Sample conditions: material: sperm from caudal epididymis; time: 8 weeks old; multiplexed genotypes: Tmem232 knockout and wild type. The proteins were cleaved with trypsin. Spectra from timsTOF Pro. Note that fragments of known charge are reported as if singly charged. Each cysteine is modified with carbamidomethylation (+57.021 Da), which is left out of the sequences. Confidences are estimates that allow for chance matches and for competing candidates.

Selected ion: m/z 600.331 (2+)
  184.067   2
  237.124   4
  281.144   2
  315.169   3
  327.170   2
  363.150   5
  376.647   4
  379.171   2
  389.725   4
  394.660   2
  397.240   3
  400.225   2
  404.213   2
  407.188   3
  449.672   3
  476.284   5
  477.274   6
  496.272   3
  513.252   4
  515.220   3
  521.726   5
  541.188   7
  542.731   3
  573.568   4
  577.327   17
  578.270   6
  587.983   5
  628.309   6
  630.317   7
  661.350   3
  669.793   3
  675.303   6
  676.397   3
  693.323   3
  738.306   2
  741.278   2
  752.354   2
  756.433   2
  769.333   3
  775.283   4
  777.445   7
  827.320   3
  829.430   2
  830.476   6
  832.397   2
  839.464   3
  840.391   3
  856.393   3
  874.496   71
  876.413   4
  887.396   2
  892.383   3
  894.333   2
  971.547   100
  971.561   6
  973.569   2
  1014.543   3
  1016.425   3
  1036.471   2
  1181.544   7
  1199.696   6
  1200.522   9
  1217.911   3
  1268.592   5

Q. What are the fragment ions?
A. y4 476.284; y5 +T 577.327; y6 +V 676.397; y7 +T 777.445; y8 +P 874.496; y9 +P 971.547; y9-18^2 477.274; internal PPTVT 496.272

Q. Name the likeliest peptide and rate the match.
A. IDPPTVTITSR
Match confidence: confident
Runners-up: none in contention

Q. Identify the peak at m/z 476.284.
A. The m/z 476.284 peak is y4, meaning the last 4 residues (ITSR), charge 1+.

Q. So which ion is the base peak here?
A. The peak at m/z 971.547 is assigned to y9, which represents the last 9 residues (PPTVTITSR), charge 1+.